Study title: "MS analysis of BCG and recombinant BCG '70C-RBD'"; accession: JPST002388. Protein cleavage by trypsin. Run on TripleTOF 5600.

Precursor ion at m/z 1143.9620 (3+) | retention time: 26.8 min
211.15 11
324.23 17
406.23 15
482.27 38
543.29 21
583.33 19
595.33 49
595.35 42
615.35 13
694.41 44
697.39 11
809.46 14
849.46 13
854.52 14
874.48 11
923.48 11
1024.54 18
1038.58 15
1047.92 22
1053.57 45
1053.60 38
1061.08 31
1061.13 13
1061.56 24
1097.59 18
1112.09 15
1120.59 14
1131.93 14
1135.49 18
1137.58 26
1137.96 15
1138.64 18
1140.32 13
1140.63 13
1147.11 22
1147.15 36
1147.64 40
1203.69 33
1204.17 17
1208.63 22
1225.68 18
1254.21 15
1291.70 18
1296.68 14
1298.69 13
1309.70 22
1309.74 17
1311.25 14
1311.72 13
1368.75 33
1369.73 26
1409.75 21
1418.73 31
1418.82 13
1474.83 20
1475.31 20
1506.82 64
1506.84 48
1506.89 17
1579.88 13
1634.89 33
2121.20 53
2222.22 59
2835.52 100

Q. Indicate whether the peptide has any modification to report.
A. Affirmative: deamidation on N1.

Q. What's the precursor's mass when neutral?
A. Neutral mass: 3428.864 Da; formula: (m/z − 1.00728) × 3.

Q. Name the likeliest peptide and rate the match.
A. N[+0.9840]GVPLIVDNTIATPYLIQPLAQGADIVVHSATK (good)

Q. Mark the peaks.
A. 2835.52 = y27+, 1506.82 = y15+, 2222.22 = y21+, 2121.20 = y20+, 694.41 = b7+, 595.35 = b6+, 1147.64 = y22++ isotope, 482.27 = b5+, 1053.60 = y30+++, 1147.15 = y22++, 1368.75 = y26++, 1203.69 = y23++, 1634.89 = y16+, 1061.08 = y20++, 1137.58 = b11+, 1208.63 = b12+, 1309.70 = b13+, 1409.75 = y14+, 543.29 = y5+, 1474.83 = y28++, 1475.31 = y28++ isotope, 1024.54 = b10+, 1225.68 = y12+, 1291.70 = b13-H2O+, 1138.64 = y22-NH3++, 1097.59 = y11+, 324.23 = internal-PLI, 406.23 = y4+, 1137.96 = parent-H2O+++, 1254.21 = y24++, 1311.25 = y25++, 854.52 = y8+, 809.46 = b8+, 1120.59 = b11-NH3+, 1296.68 = y13+, 1579.88 = y30++, 615.35 = internal-PYLIQ, 923.48 = b9+, 211.15 = internal-PL, 874.48 = y17++